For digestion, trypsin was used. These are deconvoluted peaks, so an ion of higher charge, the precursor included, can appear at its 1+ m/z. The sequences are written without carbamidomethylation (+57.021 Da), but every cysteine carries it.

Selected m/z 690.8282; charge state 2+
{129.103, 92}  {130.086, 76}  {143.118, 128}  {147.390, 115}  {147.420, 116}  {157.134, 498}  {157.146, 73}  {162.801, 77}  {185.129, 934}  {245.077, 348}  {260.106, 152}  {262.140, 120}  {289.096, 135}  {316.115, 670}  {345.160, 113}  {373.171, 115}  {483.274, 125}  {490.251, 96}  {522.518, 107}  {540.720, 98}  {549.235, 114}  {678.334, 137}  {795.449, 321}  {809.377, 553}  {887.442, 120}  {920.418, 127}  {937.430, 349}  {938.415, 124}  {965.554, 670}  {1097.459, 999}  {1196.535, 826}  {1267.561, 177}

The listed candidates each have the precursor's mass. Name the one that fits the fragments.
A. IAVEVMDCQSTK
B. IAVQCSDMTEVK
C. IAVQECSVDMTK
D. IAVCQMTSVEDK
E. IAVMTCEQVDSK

(D)
The matched b and y ions number 5 for A, 6 for B, 6 for C, 10 for D and 5 for E.

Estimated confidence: very strong
Fragment annotation: y1-H2O 129.10 | y1-NH3 130.09 | a2 157.13 | b2 185.13 | internal ED 245.08 | internal VC 260.11 | y2 262.14 | internal CQ 289.10 | y3-H2O 373.17 | y4 490.25 | y9-NH3(2+) 540.72 | y9(2+) 549.24 | y6 678.33 | y7 809.38 | y8 937.43 | y9 1097.46 | y10 1196.54 | y11 1267.56